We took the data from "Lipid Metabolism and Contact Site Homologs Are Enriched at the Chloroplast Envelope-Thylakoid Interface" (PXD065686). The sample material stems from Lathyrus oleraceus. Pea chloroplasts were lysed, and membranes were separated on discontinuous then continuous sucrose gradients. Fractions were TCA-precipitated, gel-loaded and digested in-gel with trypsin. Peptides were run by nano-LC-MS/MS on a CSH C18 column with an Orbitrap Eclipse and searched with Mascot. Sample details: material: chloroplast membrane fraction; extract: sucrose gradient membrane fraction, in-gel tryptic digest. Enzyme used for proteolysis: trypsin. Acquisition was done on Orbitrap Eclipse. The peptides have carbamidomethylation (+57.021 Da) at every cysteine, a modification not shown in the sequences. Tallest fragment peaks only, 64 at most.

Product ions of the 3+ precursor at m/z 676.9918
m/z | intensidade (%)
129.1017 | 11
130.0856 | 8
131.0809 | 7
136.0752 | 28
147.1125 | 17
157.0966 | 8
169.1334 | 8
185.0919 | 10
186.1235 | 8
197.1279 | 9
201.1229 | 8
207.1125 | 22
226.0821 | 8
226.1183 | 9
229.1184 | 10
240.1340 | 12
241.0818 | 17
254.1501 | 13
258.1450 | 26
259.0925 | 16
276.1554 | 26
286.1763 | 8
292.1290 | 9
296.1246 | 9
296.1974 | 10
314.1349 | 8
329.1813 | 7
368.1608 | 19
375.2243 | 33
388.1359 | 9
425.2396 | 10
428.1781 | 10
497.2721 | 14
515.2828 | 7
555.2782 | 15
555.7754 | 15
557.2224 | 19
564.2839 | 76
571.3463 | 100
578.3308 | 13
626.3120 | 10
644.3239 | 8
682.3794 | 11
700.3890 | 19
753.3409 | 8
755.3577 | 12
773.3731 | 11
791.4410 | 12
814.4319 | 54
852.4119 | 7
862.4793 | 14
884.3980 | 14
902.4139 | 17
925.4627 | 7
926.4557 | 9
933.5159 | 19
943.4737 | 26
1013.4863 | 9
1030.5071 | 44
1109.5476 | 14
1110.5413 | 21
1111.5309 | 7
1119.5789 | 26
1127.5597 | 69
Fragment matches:
y1 +K	147.1125
y2 +E	276.1554
y3 +V	375.2243
y5 +PV	571.3463
y5²⁺	286.1763
y6 +E	700.3890
y7 +N	814.4319
y8 +E	943.4737
y9 +S	1030.5071
y10 +P	1127.5597
y10²⁺	564.2839
b4	329.1813
b6 +SV	515.2828
b7 +E	644.3239
b8 +E	773.3731
b9 +E	902.4139
y1-H2O	129.1017
y1-NH3	130.0856
y2-H2O	258.1450
y6-H2O	682.3794
y8-H2O	925.4627
y8-NH3	926.4557
y9-NH3	1013.4863
y10-H2O	1109.5476
y10-NH3	1110.5413
y10-H2O²⁺	555.2782
y10-NH3²⁺	555.7754
b3-H2O	254.1501
b6-H2O	497.2721
b7-H2O	626.3120
b8-H2O	755.3577
b9-H2O	884.3980
a2	131.0809
internal PS-CO	157.0966
internal PV-CO	169.1334
internal PS	185.0919
internal PV	197.1279
internal SL	201.1229
internal VE	229.1184
internal EE-H2O	241.0818
internal EE	259.0925
internal EPS-H2O	296.1246
internal PVV	296.1974
internal EPS	314.1349
internal EEE	388.1359
internal EPVV	425.2396
internal PSEN	428.1781
internal PSENE	557.2224
Peptide: ASLGSVEEEPSENEPVVEK
Reliability: firm
Mods: none
Precursor mass error: +0.0 ppm
Intensity explained: 80%
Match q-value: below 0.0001
Protein match: Fructokinase-like 2 (KIW84_023860, A0A9D4YIK8)
Position in protein: 50-68
Organism: Pisum sativum
Neutral mass: 2027.954 Da
Residues whose order the peaks leave open: A1-G4, S5-V6, P15-V16